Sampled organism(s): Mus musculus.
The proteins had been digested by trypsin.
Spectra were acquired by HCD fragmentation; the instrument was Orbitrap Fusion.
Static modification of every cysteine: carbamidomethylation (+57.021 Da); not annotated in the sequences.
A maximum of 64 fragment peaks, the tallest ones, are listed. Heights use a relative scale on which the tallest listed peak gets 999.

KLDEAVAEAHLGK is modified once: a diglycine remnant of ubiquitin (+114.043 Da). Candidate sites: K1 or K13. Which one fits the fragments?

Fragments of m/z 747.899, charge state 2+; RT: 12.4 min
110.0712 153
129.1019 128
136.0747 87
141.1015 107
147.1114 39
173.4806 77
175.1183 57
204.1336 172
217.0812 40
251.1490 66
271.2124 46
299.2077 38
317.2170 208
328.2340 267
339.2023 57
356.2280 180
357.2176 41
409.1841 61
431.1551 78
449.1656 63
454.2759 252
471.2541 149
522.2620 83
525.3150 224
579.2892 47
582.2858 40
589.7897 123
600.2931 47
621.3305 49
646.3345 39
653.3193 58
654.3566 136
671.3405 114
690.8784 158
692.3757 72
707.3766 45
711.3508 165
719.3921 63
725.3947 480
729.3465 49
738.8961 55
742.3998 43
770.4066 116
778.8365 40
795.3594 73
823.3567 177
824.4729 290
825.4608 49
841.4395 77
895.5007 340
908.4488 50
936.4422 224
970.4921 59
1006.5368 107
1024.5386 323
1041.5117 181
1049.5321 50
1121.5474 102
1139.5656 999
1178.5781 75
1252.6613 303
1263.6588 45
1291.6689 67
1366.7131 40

The site that agrees with y7 at 725.3947, y9 at 895.5007 and y11 at 1139.5656 is K1 and not K13. site: K1 | peptide: K(+114.04)LDEAVAEAHLGK.

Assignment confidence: 0.99
Peak assignments: immonium H = 110.0712; y1-H2O = 129.1019; y1 = 147.1114; y2 = 204.1336; HL internal = 251.1490; y3-H2O = 299.2077; y3 = 317.2170; a2 = 328.2340; b2-NH3 = 339.2023; b2 = 356.2280; AEAH internal = 409.1841; y4 = 454.2759; b3 = 471.2541; y5 = 525.3150; b4-H2O = 582.2858; b10++ = 589.7897; b4 = 600.2931; b11++ = 646.3345; b5-H2O = 653.3193; y6 = 654.3566; b5 = 671.3405; y7-H2O = 707.3766; y7 = 725.3947; parent-H2O++ = 738.8961; b6 = 770.4066; y8 = 824.4729; b7 = 841.4395; y9 = 895.5007; b8 = 970.4921; y10-H2O = 1006.5368; y10 = 1024.5386; b9 = 1041.5117; y11-H2O = 1121.5474; y11 = 1139.5656; b10 = 1178.5781; y12 = 1252.6613; a11 = 1263.6588; b11 = 1291.6689